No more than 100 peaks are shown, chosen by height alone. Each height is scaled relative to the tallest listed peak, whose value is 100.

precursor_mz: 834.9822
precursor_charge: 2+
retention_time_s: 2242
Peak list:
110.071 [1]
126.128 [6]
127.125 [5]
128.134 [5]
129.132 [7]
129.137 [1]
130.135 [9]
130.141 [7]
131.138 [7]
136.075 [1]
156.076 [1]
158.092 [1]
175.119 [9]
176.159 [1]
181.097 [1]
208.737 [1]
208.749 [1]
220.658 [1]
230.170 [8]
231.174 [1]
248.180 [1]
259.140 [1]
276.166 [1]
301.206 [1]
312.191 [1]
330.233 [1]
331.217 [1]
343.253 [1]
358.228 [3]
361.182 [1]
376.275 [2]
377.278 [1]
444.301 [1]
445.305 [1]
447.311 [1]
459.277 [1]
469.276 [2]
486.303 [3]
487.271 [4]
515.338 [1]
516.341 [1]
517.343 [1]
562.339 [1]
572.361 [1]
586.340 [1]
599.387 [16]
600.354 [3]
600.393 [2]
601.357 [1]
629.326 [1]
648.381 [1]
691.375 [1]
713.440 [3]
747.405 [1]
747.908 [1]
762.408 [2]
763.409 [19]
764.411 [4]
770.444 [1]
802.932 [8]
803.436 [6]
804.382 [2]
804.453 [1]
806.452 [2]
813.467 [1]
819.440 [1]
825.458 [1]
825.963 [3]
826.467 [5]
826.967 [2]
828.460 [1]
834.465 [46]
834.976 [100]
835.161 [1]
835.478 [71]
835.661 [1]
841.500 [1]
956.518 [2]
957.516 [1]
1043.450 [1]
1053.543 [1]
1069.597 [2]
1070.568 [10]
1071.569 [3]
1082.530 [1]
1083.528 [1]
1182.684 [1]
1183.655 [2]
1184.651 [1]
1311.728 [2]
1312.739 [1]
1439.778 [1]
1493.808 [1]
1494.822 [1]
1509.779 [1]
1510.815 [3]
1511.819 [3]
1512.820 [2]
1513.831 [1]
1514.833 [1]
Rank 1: [TMT6plex]-QEIIQNDLPLTR, near certain
PTMs: a TMT 6/10/11-plex tag on the N-terminus
Molecular formula: C70[13C]4H126N19[15N]O23
Theoretical neutral mass: 1667.9409 Da
Precursor mass error: +5.3 ppm
Bonds covered: 9 of 11
From protein: diguanylate cyclase (DQK91_10450, A0A6P1ZFQ7)
Taxon: Oceanidesulfovibrio marinus
Fragment matches:
- y1+, 175.119
- y2+, 276.166
- y4+, 486.303
- y5+, 599.387
- y7+, 828.460
- y8+, 956.518
- y9+, 1069.597
- y10+, 1182.684
- y11+, 1311.728
- b1+, 358.228
- b2+, 487.271
- b3+, 600.354
- b4+, 713.440
- b5+, 841.500
- b7+, 1070.568
- b8+, 1183.655
- y1-NH3+, 158.092
- y2-NH3+, 259.140
- y4-NH3+, 469.276
- b7-NH3+, 1053.543
- a1+, 330.233
- a2+, 459.277
- a3+, 572.361
- p-H2O++, 825.963
- p-NH3++, 826.467
- p++, 834.976
- int PLT, 312.191
- whole tag, 230.170
- reporter ion, 126.128
- reporter ion, 127.125
- reporter ion, 128.134
- reporter ion, 129.132
- reporter ion, 129.137
- reporter ion, 130.135
- reporter ion, 130.141
- reporter ion, 131.138
- whole tag 13C, 231.174
- y5+ 13C, 600.393
- b3+ 13C, 601.357
- p-NH3++ 13C, 826.967
- p++ 13C, 835.478
- y8+ 13C, 957.516
- b7+ 13C, 1071.569
- b8+ 13C, 1184.651
- y11+ 13C, 1312.739

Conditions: Organism: Oceanidesulfovibrio marinus. The sample: run type: fraction series; strain: CS1; material: cells. Enzyme: trypsin. MS/MS on Q Exactive Plus, fragmentation by HCD.